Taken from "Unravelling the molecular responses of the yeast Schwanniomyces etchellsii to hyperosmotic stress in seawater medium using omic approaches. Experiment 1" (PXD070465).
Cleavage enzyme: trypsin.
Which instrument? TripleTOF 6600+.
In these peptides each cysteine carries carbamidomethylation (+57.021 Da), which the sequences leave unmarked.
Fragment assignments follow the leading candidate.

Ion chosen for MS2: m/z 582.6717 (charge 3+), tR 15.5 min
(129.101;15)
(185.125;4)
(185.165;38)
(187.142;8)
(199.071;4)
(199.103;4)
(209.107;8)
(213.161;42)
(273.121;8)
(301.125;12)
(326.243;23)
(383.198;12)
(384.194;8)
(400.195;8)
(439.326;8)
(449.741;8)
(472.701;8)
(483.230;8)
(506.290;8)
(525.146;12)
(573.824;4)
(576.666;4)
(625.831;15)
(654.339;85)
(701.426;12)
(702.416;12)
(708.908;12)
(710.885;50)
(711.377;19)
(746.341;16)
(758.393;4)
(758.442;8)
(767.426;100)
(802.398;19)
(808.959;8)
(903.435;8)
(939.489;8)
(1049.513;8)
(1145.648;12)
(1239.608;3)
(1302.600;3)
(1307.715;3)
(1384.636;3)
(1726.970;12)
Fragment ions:
625.83  y11^2
654.34  y12^2 +G
710.89  y13^2 +I
767.43  y14^2 +L
213.16  b2 +VI
326.24  b3 +L
439.33  b4 +I
185.17  a2
576.67  prec-18^3
ID: VILIGPTLHDQAANKR, probability 90%
Mods: none | Elemental formula: C77H132N24O22 | Calculated mass: 1744.9948 Da | Backbone bonds with an ion: 4 of 15 | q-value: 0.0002 | Observed mass: 1744.993 Da | Order taken from the database: V1-I2, P6-R16